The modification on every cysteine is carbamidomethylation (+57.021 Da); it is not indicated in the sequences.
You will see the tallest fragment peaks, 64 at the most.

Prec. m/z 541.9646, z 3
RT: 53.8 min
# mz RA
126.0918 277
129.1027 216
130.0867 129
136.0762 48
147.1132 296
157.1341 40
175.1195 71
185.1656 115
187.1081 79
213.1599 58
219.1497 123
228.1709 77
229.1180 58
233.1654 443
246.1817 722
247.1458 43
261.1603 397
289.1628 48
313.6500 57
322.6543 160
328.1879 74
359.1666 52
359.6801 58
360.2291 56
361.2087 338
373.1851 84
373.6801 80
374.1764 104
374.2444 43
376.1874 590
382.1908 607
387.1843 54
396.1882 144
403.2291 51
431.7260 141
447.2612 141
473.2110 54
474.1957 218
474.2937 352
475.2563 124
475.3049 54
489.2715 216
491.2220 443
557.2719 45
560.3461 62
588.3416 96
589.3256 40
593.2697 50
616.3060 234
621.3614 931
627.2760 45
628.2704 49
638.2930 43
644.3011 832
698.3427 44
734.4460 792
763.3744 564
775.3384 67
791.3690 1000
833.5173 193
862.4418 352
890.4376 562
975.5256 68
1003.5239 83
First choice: SDRDK[Acetyl]FVIFLDVK
Probability correct: 99%
Modifications: acetylation on K5 | Formula: C75H118N18O22 | Error: +3.2 ppm | Backbone bonds with an ion: 10 of 12 | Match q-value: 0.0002 | Source protein: Alpha-crystallin A chain (CRYAA, P02489) | Protein positions: 66-78 | Measured neutral mass: 1622.872 Da | Order taken from the database: S1-R3
Fragment assignments: 126.0918 is imm K(ac)-NH3; 129.1027 is y(1)-H2O; 130.0867 is y(1)-NH3; 147.1132 is y(1); 185.1656 is int VI-CO; 213.1599 is int VI; 219.1497 is int FV-CO; 228.1709 is y(2)-H2O; 229.1180 is int LD; 233.1654 is int IF-CO; 246.1817 is y(2); 247.1458 is int FV; 261.1603 is int IF; 313.6500 is b(5)-H2O++; 322.6543 is b(5)++; 328.1879 is int LDV; 359.1666 is b(3); 360.2291 is int FVI; 361.2087 is y(3); 374.2444 is int IFL; 376.1874 is int FLD; 387.1843 is b(6)-H2O++; 396.1882 is b(6)++; 474.1957 is b(4); 474.2937 is y(4); 475.2563 is int FLDV; 489.2715 is int IFLD; 557.2719 is int DRDK[Acetyl]; 616.3060 is a(5); 621.3614 is y(5); 627.2760 is b(5)-NH3; 644.3011 is b(5); 734.4460 is y(6); 763.3744 is a(6); 791.3690 is b(6); 833.5173 is y(7); 862.4418 is a(7); 890.4376 is b(7); 975.5256 is a(8); 1003.5239 is b(8)

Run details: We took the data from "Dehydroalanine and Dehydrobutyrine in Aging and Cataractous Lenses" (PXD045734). organism=Homo sapiens. Recorded for this sample: material: lens fiber cells; extract: urea-soluble fraction. The proteins had been digested by trypsin. Acquired on Q Exactive with HCD.